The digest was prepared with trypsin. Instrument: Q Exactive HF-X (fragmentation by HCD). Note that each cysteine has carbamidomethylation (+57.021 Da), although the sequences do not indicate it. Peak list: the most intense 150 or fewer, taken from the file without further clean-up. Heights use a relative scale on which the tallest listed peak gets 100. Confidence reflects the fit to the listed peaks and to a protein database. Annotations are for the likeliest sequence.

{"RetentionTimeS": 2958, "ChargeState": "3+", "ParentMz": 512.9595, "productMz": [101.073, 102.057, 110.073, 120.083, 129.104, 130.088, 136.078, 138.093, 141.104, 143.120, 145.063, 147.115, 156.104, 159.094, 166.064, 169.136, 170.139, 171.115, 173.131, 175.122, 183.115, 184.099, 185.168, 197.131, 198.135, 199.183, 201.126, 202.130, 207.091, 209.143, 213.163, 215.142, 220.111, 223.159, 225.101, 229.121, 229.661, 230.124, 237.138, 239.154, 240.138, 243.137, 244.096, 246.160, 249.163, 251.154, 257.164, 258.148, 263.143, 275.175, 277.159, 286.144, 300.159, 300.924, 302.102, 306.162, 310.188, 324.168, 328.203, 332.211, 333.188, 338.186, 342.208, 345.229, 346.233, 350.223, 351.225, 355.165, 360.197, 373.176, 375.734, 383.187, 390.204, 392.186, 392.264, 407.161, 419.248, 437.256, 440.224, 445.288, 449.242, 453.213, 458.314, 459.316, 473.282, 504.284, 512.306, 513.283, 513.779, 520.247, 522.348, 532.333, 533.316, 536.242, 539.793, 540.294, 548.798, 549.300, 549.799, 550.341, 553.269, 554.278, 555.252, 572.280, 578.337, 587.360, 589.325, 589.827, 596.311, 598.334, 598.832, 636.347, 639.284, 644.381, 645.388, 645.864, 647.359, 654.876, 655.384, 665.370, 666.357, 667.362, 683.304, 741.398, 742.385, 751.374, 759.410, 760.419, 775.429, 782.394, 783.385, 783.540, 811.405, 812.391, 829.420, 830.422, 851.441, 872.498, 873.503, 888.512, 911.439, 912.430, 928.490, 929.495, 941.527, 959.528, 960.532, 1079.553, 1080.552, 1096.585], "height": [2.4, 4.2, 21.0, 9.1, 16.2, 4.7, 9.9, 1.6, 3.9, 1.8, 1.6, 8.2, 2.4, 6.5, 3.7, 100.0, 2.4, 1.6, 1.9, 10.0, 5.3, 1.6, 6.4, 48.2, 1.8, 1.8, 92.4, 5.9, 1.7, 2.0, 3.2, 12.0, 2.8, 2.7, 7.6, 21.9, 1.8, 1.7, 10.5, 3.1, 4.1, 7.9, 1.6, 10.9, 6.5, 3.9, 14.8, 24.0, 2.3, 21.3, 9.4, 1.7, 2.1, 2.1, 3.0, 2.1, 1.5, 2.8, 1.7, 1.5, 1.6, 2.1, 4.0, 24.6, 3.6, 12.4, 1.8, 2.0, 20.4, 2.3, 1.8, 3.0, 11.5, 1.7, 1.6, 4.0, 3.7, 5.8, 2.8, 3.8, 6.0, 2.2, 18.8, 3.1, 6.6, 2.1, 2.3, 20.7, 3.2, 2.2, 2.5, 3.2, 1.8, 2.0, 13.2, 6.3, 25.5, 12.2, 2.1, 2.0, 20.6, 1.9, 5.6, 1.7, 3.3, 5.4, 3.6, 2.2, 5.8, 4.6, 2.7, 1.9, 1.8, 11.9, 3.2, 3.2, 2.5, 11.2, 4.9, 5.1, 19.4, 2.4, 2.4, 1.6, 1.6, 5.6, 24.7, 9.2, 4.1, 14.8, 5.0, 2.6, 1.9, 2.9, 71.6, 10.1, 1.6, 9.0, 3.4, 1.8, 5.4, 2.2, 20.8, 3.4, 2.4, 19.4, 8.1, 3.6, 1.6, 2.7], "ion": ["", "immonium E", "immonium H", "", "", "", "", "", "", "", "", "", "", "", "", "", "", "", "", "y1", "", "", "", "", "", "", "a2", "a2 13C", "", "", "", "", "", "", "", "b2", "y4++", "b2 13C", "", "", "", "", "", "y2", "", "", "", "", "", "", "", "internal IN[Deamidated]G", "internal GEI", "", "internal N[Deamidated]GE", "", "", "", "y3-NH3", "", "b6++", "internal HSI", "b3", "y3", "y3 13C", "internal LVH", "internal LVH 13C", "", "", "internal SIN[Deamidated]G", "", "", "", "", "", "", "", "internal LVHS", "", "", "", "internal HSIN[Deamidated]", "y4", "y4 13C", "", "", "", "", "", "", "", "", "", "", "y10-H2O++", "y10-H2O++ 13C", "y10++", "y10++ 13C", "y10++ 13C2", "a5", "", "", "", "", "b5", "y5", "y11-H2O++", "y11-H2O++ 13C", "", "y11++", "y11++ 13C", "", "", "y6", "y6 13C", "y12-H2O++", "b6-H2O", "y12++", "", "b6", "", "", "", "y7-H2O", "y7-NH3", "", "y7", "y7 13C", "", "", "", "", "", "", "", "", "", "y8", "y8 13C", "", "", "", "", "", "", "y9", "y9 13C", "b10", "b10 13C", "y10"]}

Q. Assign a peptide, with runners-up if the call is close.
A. DLLVHSIN[Deamidated]GEIVAR (firm)

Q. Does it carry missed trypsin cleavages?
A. None.